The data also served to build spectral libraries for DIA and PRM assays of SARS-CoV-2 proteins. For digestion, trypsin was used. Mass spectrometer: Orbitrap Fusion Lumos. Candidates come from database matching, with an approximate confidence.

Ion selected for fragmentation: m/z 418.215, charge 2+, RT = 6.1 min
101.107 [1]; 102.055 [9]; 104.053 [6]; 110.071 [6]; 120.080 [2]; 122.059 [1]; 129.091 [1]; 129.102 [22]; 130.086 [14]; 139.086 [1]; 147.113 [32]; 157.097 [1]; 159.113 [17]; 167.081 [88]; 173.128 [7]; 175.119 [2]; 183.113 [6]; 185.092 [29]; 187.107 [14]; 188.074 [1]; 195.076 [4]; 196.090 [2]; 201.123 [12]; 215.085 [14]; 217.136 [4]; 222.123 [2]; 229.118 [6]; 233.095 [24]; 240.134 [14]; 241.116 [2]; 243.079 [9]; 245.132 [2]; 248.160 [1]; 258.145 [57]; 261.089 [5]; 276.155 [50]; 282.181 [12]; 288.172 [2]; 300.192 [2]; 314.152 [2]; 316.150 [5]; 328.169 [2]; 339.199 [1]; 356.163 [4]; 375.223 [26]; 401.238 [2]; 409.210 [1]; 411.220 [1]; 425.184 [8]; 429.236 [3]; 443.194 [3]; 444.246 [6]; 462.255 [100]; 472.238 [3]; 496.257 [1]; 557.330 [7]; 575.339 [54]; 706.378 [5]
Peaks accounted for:
ion	m/z
y(1)	147.113
y(2)	276.155
y(3)	375.223
y(4)	462.255
y(5)	575.339
y(5)(2+)	288.172
y(6)	706.378
b(2)	261.089
y(1)-H2O	129.102
y(1)-NH3	130.086
y(2)-H2O	258.145
y(4)-H2O	444.246
y(5)-H2O	557.330
b(2)-H2O	243.079
b(3)-H2O	356.163
b(4)-H2O	443.194
a(1)	102.055
a(2)	233.095
p-H2O(2+)	409.210
int. SV-CO	159.113
int. LS-CO	173.128
int. LS-H2O	183.113
int. SV	187.107
int. LS	201.123
int. ML-CO	217.136
int. VE	229.118
int. ML	245.132
int. LSV-H2O	282.181
int. LSV	300.192
int. SVE	316.150
int. LSVE	429.236
K immonium	101.107
M immonium	104.053
Plausible peptides:
1. EMLSVEK (confidence 0.99)
Modified residues: none; Calculated monoisotopic mass: 834.4157 Da; Intensity explained: 73%; Bond coverage: 6 of 6; Precursor neutral mass: 834.415 Da; Order not shown by the fragments: none